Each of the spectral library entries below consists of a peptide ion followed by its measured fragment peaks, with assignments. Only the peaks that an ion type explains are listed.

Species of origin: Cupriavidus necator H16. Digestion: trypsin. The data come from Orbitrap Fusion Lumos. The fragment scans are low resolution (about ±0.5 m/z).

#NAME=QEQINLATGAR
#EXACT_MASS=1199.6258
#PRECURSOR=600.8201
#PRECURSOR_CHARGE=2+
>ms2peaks
702.26 / 100.0 <y7>
591.69 / 69.5 <p-H2O++>
368.99 / 58.5 <b3-NH3>
475.12 / 45.9 <y5>
943.43 / 45.6 <y9>
303.12 / 21.1 <y3>
588.26 / 21.1 <y6>
815.34 / 19.6 <y8>
482.05 / 16.1 <b4-NH3>
230.00 / 15.5 <a2>
258.00 / 14.8 <b2>
404.17 / 14.4 <y4>
368.17 / 11.2 <b3-H2O>
240.04 / 11.0 <b2-H2O>
386.04 / 10.5 <b3>
499.08 / 9.7 <b4>
944.45 / 8.9 <y9 isotope>
472.21 / 8.3 <y9++>
684.34 / 7.3 <y7-H2O>
175.08 / 6.5 <y1>
816.32 / 6.2 <y8 isotope>
370.05 / 5.8 <b3-NH3 isotope>
458.23 / 5.5 <y5-NH3>
925.41 / 5.1 <y9-H2O>
//
Reliability: almost certain

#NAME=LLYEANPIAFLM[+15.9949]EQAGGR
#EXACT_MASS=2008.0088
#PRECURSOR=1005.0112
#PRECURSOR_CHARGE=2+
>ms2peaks
1305.51 / 100.0 <y12>
1024.34 / 42.2 <y9>
1095.38 / 40.0 <y10>
1096.37 / 32.4 <y10 isotope>
877.33 / 23.2 <y8>
704.27 / 22.1 <b6>
199.06 / 18.6 <a2>
390.11 / 17.3 <b3>
1419.56 / 17.1 <y13>
687.22 / 16.9 <b6-NH3>
227.07 / 16.8 <b2>
289.12 / 14.4 <y3>
1025.36 / 14.4 <y9 isotope>
488.20 / 13.1 <y5>
1208.49 / 11.4 <y11>
562.24 / 11.2 <a5>
710.76 / 9.6 <y13++>
1490.61 / 9.4 <y14>
519.11 / 9.3 <b4>
878.38 / 8.5 <y8 isotope>
897.43 / 7.8 <b8-NH3>
1209.53 / 7.6 <y11 isotope>
764.10 / 6.7 <y7>
360.07 / 6.5 <y4>
471.07 / 6.4 <y5-NH3>
590.16 / 6.2 <b5>
705.22 / 5.9 <b6 isotope>
914.45 / 5.5 <b8>
1601.64 / 5.3 <y15-H2O>
//
Reliability: almost certain

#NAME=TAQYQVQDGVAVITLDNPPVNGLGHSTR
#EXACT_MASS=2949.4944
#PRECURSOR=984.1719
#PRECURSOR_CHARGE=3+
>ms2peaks
1134.50 / 100.0 <y11>
1248.45 / 43.9 <y12>
931.41 / 40.2 <y18++>
841.49 / 37.0 <y8>
1037.48 / 33.7 <y10>
884.40 / 32.3 <y25+++>
1131.05 / 30.3 <y22++>
301.02 / 28.6 <b3>
682.31 / 27.1 <y13++>
145.10 / 25.3 <a2>
940.44 / 23.5 <y9>
1476.77 / 22.3 <y14>
273.03 / 20.2 <a3>
464.03 / 19.5 <b4>
592.12 / 18.1 <b5>
447.05 / 16.1 <b4-NH3>
846.29 / 15.8 <y16++>
1325.79 / 15.8 <y25++>
737.78 / 15.7 <b14++>
//
Reliability: almost certain

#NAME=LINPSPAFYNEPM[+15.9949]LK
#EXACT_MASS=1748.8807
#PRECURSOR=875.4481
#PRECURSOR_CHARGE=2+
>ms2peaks
1409.52 / 100.0 <y12>
705.36 / 71.5 <y12++>
613.21 / 66.6 <y10++>
1225.42 / 62.8 <y10>
227.08 / 57.8 <b2>
1410.47 / 53.5 <y12 isotope>
910.36 / 47.4 <y7>
1226.42 / 44.8 <y10 isotope>
199.19 / 38.9 <a2>
341.24 / 37.5 <b3>
747.19 / 33.5 <y6>
1128.42 / 32.3 <y9>
1312.52 / 31.2 <y11>
1313.55 / 29.3 <y11 isotope>
1057.29 / 24.0 <y8>
866.36 / 21.4 <p-H2O++>
136.00 / 21.3 <imm(Y)>
656.99 / 14.9 <y11++>
525.32 / 14.5 <b5>
//
Reliability: almost certain

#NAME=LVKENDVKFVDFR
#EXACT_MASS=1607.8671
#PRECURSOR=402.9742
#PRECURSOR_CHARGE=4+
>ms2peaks
322.09 / 100.0 <y2>
185.01 / 71.2 <a2>
437.13 / 34.3 <y3>
341.01 / 34.1 <b3 or b6-H2O++>
683.22 / 33.5 <y5>
156.96 / 19.4 <y1-H2O>
171.11 / 18.0 <b3++>
536.16 / 17.5 <y4>
398.65 / 17.1 <p-H2O++++>
175.01 / 14.7 <y1>
684.29 / 13.5 <y5 isotope>
811.40 / 11.3 <y6>
665.24 / 10.4 <y5-H2O>
1139.40 / 10.1 <y9>
//
Reliability: almost certain